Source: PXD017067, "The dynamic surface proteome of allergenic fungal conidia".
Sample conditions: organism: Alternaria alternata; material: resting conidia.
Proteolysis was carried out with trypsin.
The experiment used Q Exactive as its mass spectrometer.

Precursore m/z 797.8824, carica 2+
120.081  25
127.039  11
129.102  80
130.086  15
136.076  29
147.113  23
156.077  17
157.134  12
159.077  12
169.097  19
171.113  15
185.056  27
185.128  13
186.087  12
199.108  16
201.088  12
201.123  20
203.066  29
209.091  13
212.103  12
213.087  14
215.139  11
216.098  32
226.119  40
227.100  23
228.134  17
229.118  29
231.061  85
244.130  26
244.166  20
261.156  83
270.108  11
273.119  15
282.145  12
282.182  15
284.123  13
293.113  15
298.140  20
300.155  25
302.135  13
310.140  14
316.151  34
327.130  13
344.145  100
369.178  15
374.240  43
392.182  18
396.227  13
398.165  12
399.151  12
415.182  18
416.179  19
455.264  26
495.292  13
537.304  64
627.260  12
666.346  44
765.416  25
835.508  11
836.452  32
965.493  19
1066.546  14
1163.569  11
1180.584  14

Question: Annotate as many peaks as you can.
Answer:
147.113 → y1 +K
261.156 → y2 +N
374.240 → y3 +L
537.304 → y4 +Y
666.346 → y5 +E
765.416 → y6 +V
836.452 → y7 +A
965.493 → y8 +E
1066.546 → y9 +T
1180.584 → y10 +N
231.061 → b2 +DD
344.145 → b3 +L
415.182 → b4 +A
129.102 → y1-H2O
130.086 → y1-NH3
244.130 → y2-NH3
203.066 → a2
316.151 → a3
157.134 → int. LA-CO
171.113 → int. AV
185.128 → int. LA
186.087 → int. AN
201.088 → int. EA
201.123 → int. DL-CO
216.098 → int. NT
228.134 → int. LN
229.118 → int. DL
284.123 → int. TEA-H2O
293.113 → int. EY
300.155 → int. DLA
302.135 → int. TEA
392.182 → int. VEY
416.179 → int. ANTE
136.076 → imm Y

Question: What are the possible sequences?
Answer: {"DDLANTEAVEYLNK": 0.99}

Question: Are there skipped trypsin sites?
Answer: None present.

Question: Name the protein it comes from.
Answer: UTP--glucose-1-phosphate uridylyltransferase (AA0117_g7352, A0A177DF97, Alternaria alternata), residues 110 to 123.

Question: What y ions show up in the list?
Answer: y1, y2, y3, y4, y5, y6, y7, y8, y9 and y10.